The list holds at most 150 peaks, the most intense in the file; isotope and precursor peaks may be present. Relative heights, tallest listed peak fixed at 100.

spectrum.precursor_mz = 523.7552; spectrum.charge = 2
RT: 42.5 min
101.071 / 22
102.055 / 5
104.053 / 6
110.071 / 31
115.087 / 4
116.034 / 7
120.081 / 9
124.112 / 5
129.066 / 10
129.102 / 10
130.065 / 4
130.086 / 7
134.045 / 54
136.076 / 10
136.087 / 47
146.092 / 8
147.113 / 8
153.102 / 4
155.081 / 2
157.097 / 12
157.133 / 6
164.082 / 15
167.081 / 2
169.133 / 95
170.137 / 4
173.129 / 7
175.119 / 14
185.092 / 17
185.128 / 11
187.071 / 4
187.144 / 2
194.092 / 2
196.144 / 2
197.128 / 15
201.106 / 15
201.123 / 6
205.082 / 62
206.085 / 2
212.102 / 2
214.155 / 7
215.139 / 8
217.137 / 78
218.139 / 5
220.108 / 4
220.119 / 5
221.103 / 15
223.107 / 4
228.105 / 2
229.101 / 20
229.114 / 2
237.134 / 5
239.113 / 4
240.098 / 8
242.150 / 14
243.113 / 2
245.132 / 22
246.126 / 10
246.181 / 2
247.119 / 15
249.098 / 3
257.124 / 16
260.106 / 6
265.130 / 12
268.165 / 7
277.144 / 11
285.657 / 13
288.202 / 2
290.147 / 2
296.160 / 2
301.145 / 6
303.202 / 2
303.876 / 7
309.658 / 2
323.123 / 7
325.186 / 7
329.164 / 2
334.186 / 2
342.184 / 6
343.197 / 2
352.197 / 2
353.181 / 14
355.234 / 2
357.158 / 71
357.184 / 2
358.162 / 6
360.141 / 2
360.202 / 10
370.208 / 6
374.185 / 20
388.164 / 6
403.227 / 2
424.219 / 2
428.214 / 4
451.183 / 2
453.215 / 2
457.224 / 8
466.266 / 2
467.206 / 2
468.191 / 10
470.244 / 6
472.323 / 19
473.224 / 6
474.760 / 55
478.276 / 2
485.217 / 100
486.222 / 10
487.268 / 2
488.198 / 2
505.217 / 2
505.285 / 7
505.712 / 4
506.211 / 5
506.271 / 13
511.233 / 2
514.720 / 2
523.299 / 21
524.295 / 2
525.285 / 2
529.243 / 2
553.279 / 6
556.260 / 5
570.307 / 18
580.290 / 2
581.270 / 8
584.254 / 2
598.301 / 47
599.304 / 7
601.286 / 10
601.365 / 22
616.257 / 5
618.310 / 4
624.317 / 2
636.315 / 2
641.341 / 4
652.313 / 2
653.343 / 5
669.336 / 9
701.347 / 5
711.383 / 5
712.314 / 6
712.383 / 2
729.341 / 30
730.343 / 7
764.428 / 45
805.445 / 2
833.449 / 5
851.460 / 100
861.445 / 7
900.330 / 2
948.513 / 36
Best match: LMPMQQIAN(+0.98)
Assignment confidence: firm
PTMs: deamidation on N9
Molecular formula: C44H75N11O14S2
Calculated mass: 1045.4936 Da
Precursor mass error: +2.1 ppm
Share of listed intensity explained: 19%
Protein match: Succinyl-CoA:3-ketoacid coenzyme A transferase 1, mitochondrial (OXCT1, P55809)
Residues: 512-520
Protein's organism: Homo sapiens
Precursor neutral mass: 1045.496 Da
Residues the ladder does not order: L1-M2
Matched peaks:
a2: 217.137
y2: 205.082
y1: 134.045
b6: 729.341
immonium Q: 101.071
b2: 245.132
b5: 601.286
y1-18: 116.034
b6 isotope: 730.343
b6-17: 712.314
immonium M: 104.053
b4: 473.224
b3: 342.184
a2 isotope: 218.139
a6: 701.347
y4-18: 428.214
y2-18: 187.071
y2 isotope: 206.085
b5-17: 584.254

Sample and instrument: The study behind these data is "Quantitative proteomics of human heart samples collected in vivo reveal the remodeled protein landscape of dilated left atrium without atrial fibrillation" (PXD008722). Material from Homo sapiens was analysed. Experimental condition: material: right atrium biopsy; clinical group: mitral valve regurgitation; fraction: 10. Protein cleavage by trypsin. The fragmentation method was HCD, and the measurements were made on Q Exactive.